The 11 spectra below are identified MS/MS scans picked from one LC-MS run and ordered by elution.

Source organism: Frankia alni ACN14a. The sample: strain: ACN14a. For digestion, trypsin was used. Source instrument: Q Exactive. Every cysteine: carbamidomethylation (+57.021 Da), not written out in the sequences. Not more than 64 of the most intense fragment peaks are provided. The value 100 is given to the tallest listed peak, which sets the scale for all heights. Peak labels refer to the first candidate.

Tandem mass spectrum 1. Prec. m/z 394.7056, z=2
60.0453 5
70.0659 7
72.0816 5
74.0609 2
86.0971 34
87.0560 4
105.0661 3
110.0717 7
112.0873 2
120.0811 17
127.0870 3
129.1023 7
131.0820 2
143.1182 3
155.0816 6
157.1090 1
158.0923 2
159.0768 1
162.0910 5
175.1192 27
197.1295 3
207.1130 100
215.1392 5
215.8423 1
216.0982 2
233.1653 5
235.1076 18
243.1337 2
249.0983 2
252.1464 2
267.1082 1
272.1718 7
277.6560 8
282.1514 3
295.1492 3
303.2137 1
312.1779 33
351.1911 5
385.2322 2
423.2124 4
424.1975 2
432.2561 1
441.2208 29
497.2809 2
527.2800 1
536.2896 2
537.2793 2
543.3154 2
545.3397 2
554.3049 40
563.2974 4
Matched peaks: y1 at 175.1192 | y5 at 563.2974 | y5^2 at 282.1514 | b2 at 155.0816 | y1-18 at 157.1090 | y1-17 at 158.0923 | a2 at 127.0870 | imm. P at 70.0659 | imm. R-17 at 112.0873
Leading candidate: GPAPAYGR 90%
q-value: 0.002
Protein's organism: Frankia alni

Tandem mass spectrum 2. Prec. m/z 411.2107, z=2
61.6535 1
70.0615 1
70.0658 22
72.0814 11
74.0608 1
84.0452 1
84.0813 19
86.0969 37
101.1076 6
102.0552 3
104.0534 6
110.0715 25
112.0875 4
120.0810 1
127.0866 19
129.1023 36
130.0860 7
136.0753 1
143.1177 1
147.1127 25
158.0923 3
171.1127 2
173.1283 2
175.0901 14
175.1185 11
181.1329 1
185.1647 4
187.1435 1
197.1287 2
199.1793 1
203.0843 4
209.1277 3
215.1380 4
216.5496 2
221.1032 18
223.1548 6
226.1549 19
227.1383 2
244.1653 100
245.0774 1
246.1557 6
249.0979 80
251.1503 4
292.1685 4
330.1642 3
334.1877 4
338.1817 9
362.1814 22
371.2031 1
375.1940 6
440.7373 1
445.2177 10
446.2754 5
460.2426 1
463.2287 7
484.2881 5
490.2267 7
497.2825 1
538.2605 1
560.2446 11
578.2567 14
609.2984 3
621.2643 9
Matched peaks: y1 at 147.1127 | y2 at 244.1653 | y4 at 460.2426 | b2 at 249.0979 | b3 at 362.1814 | b4 at 463.2287 | b5 at 578.2567 | y1-18 at 129.1023 | y1-17 at 130.0860 | y2-18 at 226.1549 | y2-17 at 227.1383 | b4-18 at 445.2177 | b5-18 at 560.2446 | a1 at 84.0452 | a2 at 221.1032 | a3 at 334.1877 | internal LT-28 at 187.1435 | internal LT-18 at 197.1287 | internal LT at 215.1380 | internal HL-28 at 223.1548 | internal HL at 251.1503 | internal LTD at 330.1642 | imm. P at 70.0658 | imm. T at 74.0608 | imm. K-17 at 84.0813 | imm. L/I at 86.0969 | imm. K at 101.1076 | imm. H at 110.0715
Leading candidate: [Gln->pyro-Glu]-QHLTDPK 99%
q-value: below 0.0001
Protein's organism: Frankia alni

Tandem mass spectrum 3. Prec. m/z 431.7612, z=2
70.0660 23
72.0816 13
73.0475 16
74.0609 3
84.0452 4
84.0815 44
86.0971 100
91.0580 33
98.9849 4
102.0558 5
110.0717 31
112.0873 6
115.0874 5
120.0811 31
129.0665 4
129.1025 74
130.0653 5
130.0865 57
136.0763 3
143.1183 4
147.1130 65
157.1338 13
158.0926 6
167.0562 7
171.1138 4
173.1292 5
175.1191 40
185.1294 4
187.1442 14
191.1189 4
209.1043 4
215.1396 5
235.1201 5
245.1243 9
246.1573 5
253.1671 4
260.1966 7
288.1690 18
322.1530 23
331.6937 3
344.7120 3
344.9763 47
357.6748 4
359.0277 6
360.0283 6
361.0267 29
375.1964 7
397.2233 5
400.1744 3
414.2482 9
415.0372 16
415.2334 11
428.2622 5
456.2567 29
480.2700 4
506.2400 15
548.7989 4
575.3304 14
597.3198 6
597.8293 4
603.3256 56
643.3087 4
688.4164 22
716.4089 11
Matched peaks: y1 at 147.1130 | y2 at 260.1966 | b4 at 456.2567 | b5 at 603.3256 | b6 at 716.4089 | y1-18 at 129.1025 | y1-17 at 130.0865 | b2-17 at 253.1671 | a4 at 428.2622 | a5 at 575.3304 | a6 at 688.4164 | imm. E-18 at 84.0452 | imm. K-17 at 84.0815 | imm. L/I at 86.0971 | imm. E at 102.0558 | imm. R-17 at 112.0873 | imm. F at 120.0811
Leading candidate: LRGEFIK 95%
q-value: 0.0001
Protein's organism: Frankia alni

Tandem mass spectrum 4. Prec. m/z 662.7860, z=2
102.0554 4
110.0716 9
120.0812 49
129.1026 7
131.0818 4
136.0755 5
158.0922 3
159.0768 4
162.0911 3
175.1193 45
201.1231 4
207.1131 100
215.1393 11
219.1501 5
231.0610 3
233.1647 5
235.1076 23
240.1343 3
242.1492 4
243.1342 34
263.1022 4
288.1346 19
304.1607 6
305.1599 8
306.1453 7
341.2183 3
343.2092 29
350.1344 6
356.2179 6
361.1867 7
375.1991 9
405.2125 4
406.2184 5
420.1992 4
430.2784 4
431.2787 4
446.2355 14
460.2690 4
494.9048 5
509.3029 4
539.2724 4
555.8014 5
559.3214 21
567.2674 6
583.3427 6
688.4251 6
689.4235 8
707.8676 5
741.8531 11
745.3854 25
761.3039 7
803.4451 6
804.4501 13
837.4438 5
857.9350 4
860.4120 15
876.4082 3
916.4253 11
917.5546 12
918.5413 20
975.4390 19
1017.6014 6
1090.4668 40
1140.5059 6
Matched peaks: y1 at 175.1193 | y2 at 304.1607 | y3 at 375.1991 | y4 at 446.2355 | y5 at 559.3214 | y7 at 745.3854 | y8 at 860.4120 | y9 at 975.4390 | y10 at 1090.4668 | b2 at 235.1076 | b3 at 350.1344 | y1-17 at 158.0922 | a2 at 207.1131 | internal EL-28 at 215.1393 | internal DD at 231.0610 | internal EL at 243.1342 | internal FD at 263.1022 | imm. E at 102.0554 | imm. F at 120.0812
Leading candidate: SFDDDGELAAER 99%
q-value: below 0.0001
Protein's organism: Frankia alni

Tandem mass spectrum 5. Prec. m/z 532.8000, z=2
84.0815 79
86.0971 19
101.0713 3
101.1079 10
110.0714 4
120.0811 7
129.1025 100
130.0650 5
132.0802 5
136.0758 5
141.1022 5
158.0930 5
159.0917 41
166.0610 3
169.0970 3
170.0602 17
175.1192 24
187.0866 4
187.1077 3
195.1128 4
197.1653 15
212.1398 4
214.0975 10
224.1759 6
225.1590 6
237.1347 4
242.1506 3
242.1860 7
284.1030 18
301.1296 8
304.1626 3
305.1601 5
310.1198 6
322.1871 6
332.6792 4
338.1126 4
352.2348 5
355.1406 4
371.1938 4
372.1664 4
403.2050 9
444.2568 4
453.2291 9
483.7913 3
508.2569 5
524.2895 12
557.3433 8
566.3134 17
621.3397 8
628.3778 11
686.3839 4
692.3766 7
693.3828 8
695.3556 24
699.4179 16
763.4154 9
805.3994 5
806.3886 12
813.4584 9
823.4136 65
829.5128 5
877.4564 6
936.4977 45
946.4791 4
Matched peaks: y1 at 175.1192 | y2 at 322.1871 | y3 at 453.2291 | y4 at 566.3134 | y5 at 695.3556 | y6 at 823.4136 | y7 at 936.4977 | b2 at 242.1860 | y1-17 at 158.0930 | y2-17 at 305.1601 | y6-18 at 805.3994 | y6-17 at 806.3886 | y6-18^2 at 403.2050 | b2-18 at 224.1759 | b2-17 at 225.1590 | b3-18 at 352.2348 | a1 at 101.1079 | prec-17^2 at 524.2895 | internal LQE at 371.1938 | imm. K-17 at 84.0815 | imm. L/I at 86.0971 | imm. Q at 101.0713 | imm. F at 120.0811
Leading candidate: KLQELMFR 99%
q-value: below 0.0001
Protein's organism: Frankia alni

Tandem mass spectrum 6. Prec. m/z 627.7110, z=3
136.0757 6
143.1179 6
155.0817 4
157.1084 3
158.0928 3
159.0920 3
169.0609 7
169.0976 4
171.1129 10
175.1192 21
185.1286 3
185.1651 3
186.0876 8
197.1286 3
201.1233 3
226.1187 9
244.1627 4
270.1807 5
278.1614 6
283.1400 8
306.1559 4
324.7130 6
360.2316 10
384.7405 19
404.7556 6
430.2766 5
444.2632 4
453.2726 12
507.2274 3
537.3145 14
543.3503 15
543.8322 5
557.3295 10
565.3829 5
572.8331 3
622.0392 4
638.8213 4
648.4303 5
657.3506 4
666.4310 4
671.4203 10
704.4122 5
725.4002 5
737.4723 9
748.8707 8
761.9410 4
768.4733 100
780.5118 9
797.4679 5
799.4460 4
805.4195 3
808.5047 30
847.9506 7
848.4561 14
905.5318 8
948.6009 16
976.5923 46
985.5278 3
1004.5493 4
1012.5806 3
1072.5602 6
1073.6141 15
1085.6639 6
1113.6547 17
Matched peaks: y1 at 175.1192 | y4 at 430.2766 | y6 at 671.4203 | y7 at 768.4733 | y7^2 at 384.7405 | y8 at 905.5318 | y8^2 at 453.2726 | y10 at 1073.6141 | y10^2 at 537.3145 | y11^2 at 572.8331 | b5 at 565.3829 | b6 at 666.4310 | b7 at 737.4723 | b8 at 808.5047 | b8^2 at 404.7556 | b10 at 976.5923 | b11 at 1113.6547 | b11^2 at 557.3295 | b15^2 at 761.9410 | b16^2 at 797.4679 | y1-18 at 157.1084 | y1-17 at 158.0928 | b6-18^2 at 324.7130 | b7-18^2 at 360.2316 | a8 at 780.5118 | a10 at 948.6009 | a11 at 1085.6639 | prec-17^3 at 622.0392 | internal AP at 169.0976 | internal LA at 185.1286 | internal VP at 197.1286 | internal PQ at 226.1187 | internal PAH at 306.1559
Leading candidate: RVPVLTAAPAHPQLAALR 99%
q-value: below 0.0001
Protein's organism: Frankia alni
Probable second peptide in the scan: GQPGQVAAVSHGSPATLFR/3 at m/z 627.33, with b2 at 186.0876 | b3 at 283.1400 | y6 at 704.4122 | y9 at 985.5278 | y10 at 1072.5602

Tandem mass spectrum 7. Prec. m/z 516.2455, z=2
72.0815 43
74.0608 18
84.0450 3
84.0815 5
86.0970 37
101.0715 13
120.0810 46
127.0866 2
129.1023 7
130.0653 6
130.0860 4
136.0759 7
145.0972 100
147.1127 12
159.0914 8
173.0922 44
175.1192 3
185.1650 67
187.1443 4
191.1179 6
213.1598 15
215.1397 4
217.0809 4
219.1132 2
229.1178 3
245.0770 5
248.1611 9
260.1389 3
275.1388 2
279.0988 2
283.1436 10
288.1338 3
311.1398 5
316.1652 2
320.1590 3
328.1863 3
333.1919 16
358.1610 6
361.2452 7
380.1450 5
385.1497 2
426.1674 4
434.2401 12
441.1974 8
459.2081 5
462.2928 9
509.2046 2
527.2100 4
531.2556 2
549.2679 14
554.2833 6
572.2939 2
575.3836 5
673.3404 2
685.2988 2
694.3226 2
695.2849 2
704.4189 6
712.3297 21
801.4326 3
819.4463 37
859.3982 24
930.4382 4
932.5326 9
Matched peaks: y1 at 147.1127 | y2 at 333.1919 | y3 at 434.2401 | y4 at 549.2679 | y4^2 at 275.1388 | y5 at 712.3297 | y6 at 859.3982 | y7 at 930.4382 | b2 at 173.0922 | b3 at 320.1590 | y1-18 at 129.1023 | y1-17 at 130.0860 | y2-17 at 316.1652 | y4-18 at 531.2556 | y5-18 at 694.3226 | a1 at 74.0608 | a2 at 145.0972 | internal AF-28 at 191.1179 | internal DT at 217.0809 | internal AF at 219.1132 | internal TW-28 at 260.1389 | internal YD at 279.0988 | internal FY-28 at 283.1436 | internal TW at 288.1338 | internal FY at 311.1398 | internal YDT at 380.1450 | internal FYD at 426.1674 | internal FYDT at 527.2100 | imm. K-17 at 84.0815 | imm. F at 120.0810 | imm. Y at 136.0759 | imm. W at 159.0914
Leading candidate: TAFYDTWK 99%
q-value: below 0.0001
Protein's organism: Frankia alni
Probable second peptide in the scan: VLDELTLTK/2 at m/z 516.30, with b2 at 213.1598 | y2 at 248.1611 | b3 at 328.1863 | y3 at 361.2452 | y4 at 462.2928 | y6 at 704.4189 | y7 at 819.4463 | y8 at 932.5326

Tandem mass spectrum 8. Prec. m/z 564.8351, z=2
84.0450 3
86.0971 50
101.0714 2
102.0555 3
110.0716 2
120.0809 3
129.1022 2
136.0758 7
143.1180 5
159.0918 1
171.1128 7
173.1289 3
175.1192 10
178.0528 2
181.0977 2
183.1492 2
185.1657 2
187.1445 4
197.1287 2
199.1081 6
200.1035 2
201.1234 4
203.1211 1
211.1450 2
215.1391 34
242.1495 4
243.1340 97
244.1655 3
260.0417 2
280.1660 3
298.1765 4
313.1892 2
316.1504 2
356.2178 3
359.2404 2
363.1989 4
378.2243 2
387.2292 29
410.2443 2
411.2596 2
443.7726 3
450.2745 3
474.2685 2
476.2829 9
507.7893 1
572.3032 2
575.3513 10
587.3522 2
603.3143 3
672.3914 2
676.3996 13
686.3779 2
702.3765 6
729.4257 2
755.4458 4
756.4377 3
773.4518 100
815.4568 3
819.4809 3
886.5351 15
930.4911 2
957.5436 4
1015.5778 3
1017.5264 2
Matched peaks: y1 at 175.1192 | y3 at 363.1989 | y4 at 476.2829 | y5 at 575.3513 | y6 at 676.3996 | y7 at 773.4518 | y7^2 at 387.2292 | y8 at 886.5351 | y8^2 at 443.7726 | y9 at 1015.5778 | b2 at 243.1340 | b3 at 356.2178 | y7-18 at 755.4458 | y7-18^2 at 378.2243 | a2 at 215.1391 | internal PT-28 at 171.1128 | internal PT-18 at 181.0977 | internal IP-28 at 183.1492 | internal PT at 199.1081 | internal IP at 211.1450 | internal PTV-18 at 280.1660 | internal PTV at 298.1765 | internal IPTV at 411.2596 | imm. E-18 at 84.0450 | imm. L/I at 86.0971 | imm. E at 102.0555
Leading candidate: IEIPTVITSR 99%
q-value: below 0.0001
Protein's organism: Frankia alni
Probable second peptide in the scan: LSDLDLALDR/2 at m/z 565.81, with b2 at 201.1234 | b3 at 316.1504 | y4 at 474.2685 | y5 at 587.3522 | y6 at 702.3765 | y7 at 815.4568 | y8 at 930.4911 | y9 at 1017.5264

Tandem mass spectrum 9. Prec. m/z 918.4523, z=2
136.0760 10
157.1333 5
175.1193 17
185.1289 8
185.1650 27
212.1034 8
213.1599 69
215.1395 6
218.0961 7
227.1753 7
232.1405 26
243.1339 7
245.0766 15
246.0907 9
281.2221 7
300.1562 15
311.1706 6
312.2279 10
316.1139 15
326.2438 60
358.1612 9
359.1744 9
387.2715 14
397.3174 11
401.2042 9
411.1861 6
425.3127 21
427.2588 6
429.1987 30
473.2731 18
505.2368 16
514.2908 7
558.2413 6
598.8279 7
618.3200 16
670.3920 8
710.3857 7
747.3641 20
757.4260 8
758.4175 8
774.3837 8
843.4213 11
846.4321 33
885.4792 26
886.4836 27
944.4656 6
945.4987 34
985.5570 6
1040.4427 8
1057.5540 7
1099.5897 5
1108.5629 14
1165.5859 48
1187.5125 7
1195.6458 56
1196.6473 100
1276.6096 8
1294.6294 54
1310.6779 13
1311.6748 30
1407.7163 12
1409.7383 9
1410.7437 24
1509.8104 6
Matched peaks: y1 at 175.1193 | y2 at 232.1405 | y5 at 505.2368 | y6 at 618.3200 | y7 at 747.3641 | y8 at 846.4321 | y9 at 945.4987 | y10 at 1108.5629 | y11 at 1165.5859 | y12 at 1294.6294 | y13 at 1407.7163 | b2 at 185.1289 | b3 at 300.1562 | b4 at 429.1987 | y12-18 at 1276.6096 | b4-18 at 411.1861 | a2 at 157.1333 | a4 at 401.2042 | internal ADE at 316.1139 | internal DEI at 358.1612 | imm. Y at 136.0760
Leading candidate: IADEIEGYVVELGTDGR 99%
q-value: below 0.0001
Protein's organism: Frankia alni

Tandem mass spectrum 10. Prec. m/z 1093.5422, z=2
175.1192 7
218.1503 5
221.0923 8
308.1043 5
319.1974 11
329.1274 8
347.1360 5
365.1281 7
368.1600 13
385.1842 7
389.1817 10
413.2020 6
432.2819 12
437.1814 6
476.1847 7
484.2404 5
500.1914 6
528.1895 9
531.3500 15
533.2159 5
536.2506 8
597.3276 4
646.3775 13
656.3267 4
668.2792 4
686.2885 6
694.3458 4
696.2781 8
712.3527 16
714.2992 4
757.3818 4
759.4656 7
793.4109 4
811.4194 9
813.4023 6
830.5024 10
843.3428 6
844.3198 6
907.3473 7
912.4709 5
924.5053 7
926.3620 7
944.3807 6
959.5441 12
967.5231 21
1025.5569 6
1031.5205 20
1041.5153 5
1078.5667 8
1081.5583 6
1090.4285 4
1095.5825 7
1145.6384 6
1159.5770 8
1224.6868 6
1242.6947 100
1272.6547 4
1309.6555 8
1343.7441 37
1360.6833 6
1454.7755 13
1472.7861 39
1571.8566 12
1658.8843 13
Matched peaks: y2 at 218.1503 | y3 at 319.1974 | y4 at 432.2819 | y5 at 531.3500 | y6 at 646.3775 | y7 at 759.4656 | y8 at 830.5024 | y9 at 959.5441 | y11 at 1145.6384 | y12 at 1242.6947 | y13 at 1343.7441 | y14 at 1472.7861 | y15 at 1571.8566 | y16 at 1658.8843 | b2 at 221.0923 | b3 at 368.1600 | b4 at 528.1895 | b6 at 714.2992 | b7 at 843.3428 | b8 at 944.3807 | y12-18 at 1224.6868 | y14-18 at 1454.7755 | b6-18 at 696.2781 | internal FC at 308.1043 | internal CSV-18 at 329.1274 | internal CSV at 347.1360 | internal GFC at 365.1281 | internal PSVE at 413.2020 | internal CSVE at 476.1847 | internal PSVEA at 484.2404 | internal PSVEAL at 597.3276
Leading candidate: YGFCSVETPSVEALDVLTAK 99%
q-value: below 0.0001
Protein's organism: Frankia alni

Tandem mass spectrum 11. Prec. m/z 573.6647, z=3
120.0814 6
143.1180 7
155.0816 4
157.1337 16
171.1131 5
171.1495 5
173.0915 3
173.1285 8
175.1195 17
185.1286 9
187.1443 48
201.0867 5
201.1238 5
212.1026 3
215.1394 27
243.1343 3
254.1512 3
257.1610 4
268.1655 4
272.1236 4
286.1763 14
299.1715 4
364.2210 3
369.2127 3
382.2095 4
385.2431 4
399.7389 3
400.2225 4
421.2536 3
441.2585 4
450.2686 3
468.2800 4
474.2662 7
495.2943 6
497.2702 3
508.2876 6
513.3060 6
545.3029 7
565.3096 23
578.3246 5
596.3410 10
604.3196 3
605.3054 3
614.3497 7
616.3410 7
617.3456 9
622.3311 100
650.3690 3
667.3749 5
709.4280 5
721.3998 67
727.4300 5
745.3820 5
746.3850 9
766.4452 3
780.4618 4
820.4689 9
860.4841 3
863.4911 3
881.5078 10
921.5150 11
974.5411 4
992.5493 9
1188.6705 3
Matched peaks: y1 at 175.1195 | y3 at 421.2536 | y4 at 508.2876 | y5 at 565.3096 | y6 at 622.3311 | y7 at 721.3998 | y8 at 820.4689 | y9 at 921.5150 | y10 at 992.5493 | b2 at 215.1394 | b3 at 286.1763 | b4 at 385.2431 | b5 at 513.3060 | b6 at 614.3497 | b7 at 727.4300 | y2-17 at 257.1610 | y6-18 at 604.3196 | y6-17 at 605.3054 | y10-18 at 974.5411 | y12-18 at 1188.6705 | b3-18 at 268.1655 | b5-18 at 495.2943 | b6-18 at 596.3410 | b7-18 at 709.4280 | b8-18 at 780.4618 | b9-18 at 881.5078 | a2 at 187.1443 | internal AV-28 at 143.1180 | internal AT-18 at 155.0816 | internal LA-28 at 157.1337 | internal AV at 171.1131 | internal AT at 173.0915 | internal TV-28 at 173.1285 | internal LA at 185.1286 | internal TV at 201.1238 | internal AVQ at 299.1715 | internal AVQT at 400.2225 | imm. F at 120.0814
Leading candidate: TLAVQTLATVVGGSFVR 99%
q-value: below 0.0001
Protein's organism: Frankia alni